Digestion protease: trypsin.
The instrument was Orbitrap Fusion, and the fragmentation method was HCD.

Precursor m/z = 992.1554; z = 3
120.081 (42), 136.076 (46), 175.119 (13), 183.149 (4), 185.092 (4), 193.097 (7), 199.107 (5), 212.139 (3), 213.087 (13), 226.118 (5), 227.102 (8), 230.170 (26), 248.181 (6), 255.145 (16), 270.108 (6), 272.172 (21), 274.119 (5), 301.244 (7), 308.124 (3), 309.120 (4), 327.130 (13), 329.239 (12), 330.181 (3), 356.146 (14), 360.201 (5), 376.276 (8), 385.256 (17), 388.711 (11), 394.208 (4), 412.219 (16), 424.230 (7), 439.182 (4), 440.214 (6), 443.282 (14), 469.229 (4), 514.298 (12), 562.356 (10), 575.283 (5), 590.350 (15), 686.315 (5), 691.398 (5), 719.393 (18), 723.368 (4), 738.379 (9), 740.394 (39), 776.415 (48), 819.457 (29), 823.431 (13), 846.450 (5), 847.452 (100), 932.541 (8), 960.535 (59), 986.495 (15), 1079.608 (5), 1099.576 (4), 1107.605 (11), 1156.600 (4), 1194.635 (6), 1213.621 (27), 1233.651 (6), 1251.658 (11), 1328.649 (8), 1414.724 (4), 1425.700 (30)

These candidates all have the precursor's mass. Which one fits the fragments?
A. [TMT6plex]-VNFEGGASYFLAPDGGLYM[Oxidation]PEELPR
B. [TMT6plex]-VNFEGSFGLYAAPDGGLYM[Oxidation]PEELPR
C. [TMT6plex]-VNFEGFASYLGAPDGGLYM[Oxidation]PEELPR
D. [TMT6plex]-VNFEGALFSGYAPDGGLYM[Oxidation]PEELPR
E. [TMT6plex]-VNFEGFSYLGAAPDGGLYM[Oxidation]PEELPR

D
The counts of b and y ions that match are 11 for A, 11 for B, 11 for C, 16 for D and 11 for E.

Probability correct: 99%
Fragment ions: b6 = 847.452; b7 = 960.535; b5 = 776.415; imm. Y = 136.076; imm. F = 120.081; y6 = 740.394; y13-CH4SO = 1425.700; a6 = 819.457; y11-CH4SO = 1213.621; tag ion = 230.170; y2 = 272.172; b4 = 719.393; y3 = 385.256; y2-NH3 = 255.145; y8-CH4SO = 986.495; b3 = 590.350; internal-PEE = 356.146; b2 = 443.282; internal-PDGG = 327.130; y1 = 175.119; internal-PD = 213.087; y7-CH4SO = 823.431; y4 = 514.298; b1 = 329.239; b8 = 1107.605; b10 = 1251.658; a3 = 562.356; y12-CH4SO = 1328.649; internal-PE = 227.102; a7 = 932.541; a1 = 301.244; b9 = 1194.635; internal-PDG = 270.108; internal-PDGGL = 440.214; b10-H2O = 1233.651; a4 = 691.398; internal-PE-CO = 199.107; a8 = 1079.608; b11 = 1414.724; internal-PEEL = 469.229; internal-PD-CO = 185.092; y9-CH4SO = 1099.576; y6-NH3 = 723.368; y10-CH4SO = 1156.600; internal-SGY = 308.124